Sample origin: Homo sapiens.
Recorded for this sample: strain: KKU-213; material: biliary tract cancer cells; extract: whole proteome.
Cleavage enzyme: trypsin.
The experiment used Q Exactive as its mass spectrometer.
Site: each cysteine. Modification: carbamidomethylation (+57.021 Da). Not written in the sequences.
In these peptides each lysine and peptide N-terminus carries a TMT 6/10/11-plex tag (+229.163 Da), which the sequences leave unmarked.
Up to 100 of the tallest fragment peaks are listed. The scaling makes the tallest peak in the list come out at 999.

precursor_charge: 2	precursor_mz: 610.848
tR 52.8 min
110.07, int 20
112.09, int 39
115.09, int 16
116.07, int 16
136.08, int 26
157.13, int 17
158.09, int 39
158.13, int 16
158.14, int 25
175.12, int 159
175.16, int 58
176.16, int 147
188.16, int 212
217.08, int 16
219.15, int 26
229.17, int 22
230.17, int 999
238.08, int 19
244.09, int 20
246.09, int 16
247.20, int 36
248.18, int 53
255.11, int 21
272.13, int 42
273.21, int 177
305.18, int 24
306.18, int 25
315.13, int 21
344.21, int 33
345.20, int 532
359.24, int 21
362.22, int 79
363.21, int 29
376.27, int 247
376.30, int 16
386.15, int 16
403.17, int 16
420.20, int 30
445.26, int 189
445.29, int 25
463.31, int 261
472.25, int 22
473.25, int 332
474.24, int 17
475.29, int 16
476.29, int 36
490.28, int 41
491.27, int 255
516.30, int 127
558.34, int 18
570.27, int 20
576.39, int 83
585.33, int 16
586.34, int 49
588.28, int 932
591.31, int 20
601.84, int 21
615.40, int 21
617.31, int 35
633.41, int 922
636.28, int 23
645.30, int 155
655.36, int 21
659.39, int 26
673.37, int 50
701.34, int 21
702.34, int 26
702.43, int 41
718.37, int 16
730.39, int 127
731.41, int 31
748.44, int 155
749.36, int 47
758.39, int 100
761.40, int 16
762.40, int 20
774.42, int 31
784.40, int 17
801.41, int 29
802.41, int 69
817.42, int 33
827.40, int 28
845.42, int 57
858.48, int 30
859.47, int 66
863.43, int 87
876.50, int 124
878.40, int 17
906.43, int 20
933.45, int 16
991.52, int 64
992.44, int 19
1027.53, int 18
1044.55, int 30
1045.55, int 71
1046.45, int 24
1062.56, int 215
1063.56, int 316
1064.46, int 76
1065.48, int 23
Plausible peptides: {"NEDGLSK": 0.70, "NEDGSLK": 0.05, "something else": 0.25}
Observed mass: 1219.681 Da
Peak assignments, taking the likeliest candidate: y1 = 376.27, y2 = 463.31, y3 = 576.39, y4 = 633.41, y5 = 748.44, b1 = 344.21, b2 = 473.25, b3 = 588.28, b4 = 645.30, b5 = 758.39, b6 = 845.42, y2-H2O = 445.29, y4-H2O = 615.40, y5-NH3 = 731.41, y6-H2O = 859.47, b3-H2O = 570.27, b6-H2O = 827.40, a2 = 445.26, a4 = 617.31, a5 = 730.39, a6 = 817.42, parent-H2O^2 = 601.84, tag ion = 230.17